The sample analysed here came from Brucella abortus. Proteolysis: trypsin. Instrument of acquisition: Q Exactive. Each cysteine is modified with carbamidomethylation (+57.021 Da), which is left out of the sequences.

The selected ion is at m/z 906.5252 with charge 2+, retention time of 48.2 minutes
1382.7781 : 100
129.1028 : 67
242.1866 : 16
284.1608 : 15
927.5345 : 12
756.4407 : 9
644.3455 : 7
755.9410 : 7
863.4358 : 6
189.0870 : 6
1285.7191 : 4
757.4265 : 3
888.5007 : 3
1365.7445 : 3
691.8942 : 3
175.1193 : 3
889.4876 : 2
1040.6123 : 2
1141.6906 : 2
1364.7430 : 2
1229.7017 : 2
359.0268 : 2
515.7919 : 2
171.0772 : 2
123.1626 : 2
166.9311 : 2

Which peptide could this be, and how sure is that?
{"TSLKPGSTIGIIGGGQLGR": "99%"}

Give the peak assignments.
[(1382.7781, "y15"), (242.1866, "internal-LK"), (284.1608, "b3-H2O"), (927.5345, "y10"), (756.4407, "y16 2+ M+1"), (644.3455, "y7"), (755.9410, "y16 2+"), (189.0870, "b2"), (1285.7191, "y14"), (757.4265, "y8"), (1365.7445, "y15-NH3"), (691.8942, "y15 2+"), (175.1193, "y1"), (1040.6123, "y11"), (1364.7430, "y15-H2O"), (171.0772, "b2-H2O")]

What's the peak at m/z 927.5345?
At m/z 927.5345: y10, corresponding to the last 10 residues (GIIGGGQLGR), charge 1+.

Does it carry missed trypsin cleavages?
No, none.